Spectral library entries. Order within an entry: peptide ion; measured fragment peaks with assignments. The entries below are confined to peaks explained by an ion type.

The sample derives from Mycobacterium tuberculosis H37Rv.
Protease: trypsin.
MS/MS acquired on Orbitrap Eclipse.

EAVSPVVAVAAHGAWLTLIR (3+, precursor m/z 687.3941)
159.091 46 W immonium
169.133 48 int. PV-CO
173.092 37 a2
175.119 48 y1
183.077 30 b2-H2O
197.129 28 int. PV
201.087 37 b2
296.197 27 int. PVV
367.236 37 int. PVVA
369.178 37 b4-H2O
654.382 30 y12²⁺
689.903 44 y13²⁺
739.438 66 y14²⁺
788.980 24 y15²⁺
837.498 100 y16²⁺
881.009 52 y17²⁺
929.556 76 y8
1066.610 52 y9
1137.655 39 y10
1208.693 59 y11
1378.788 23 y13
Chance of being right: 99%

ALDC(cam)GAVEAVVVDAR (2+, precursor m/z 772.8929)
157.133 20 a2
175.119 27 y1
185.128 14 b2
246.157 55 y2
289.097 23 int. C(cam)GA
300.156 17 b3
333.087 13 int. DC(cam)G
361.186 14 y3
404.126 17 int. DC(cam)GA
460.252 12 y4
559.318 29 y5
588.249 15 b6
658.392 24 y6
729.427 54 y7
858.470 100 y8
957.539 77 y9
1028.570 25 y10
1085.591 67 y11
1245.630 20 y12
1360.656 22 y13
Chance of being right: 99%